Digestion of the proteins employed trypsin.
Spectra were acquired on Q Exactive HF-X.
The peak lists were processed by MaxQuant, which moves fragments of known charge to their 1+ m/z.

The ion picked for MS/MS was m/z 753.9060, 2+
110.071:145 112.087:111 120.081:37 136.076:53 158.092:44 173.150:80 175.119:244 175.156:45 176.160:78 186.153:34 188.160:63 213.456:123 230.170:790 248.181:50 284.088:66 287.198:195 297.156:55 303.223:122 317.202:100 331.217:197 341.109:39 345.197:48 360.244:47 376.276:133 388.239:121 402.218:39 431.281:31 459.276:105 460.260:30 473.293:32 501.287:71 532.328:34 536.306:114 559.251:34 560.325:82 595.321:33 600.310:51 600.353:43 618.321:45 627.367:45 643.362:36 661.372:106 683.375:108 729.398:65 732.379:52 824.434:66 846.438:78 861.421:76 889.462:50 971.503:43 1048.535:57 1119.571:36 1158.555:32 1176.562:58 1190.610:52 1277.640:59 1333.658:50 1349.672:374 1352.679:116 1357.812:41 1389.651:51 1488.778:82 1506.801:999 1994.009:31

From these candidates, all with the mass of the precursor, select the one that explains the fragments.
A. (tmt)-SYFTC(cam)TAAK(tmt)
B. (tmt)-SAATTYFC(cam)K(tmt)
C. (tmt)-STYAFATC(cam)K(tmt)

Option B, (tmt)-SAATTYFC(cam)K(tmt).

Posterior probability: 99%
Annotation: precursor 1506.801, tag ion 230.170, y1 376.276, b2 388.239, y2 536.306, y3 683.375, b5 661.372, b3 459.276, b1 317.202, b4 560.325, y4 846.438, b6 824.434, y6 1048.535, immonium Y 136.076, y8 1190.610, a2 360.244, b7 971.503, immonium F 120.081, b5-H2O 643.362, y7 1119.571, a4 532.328, a3 431.281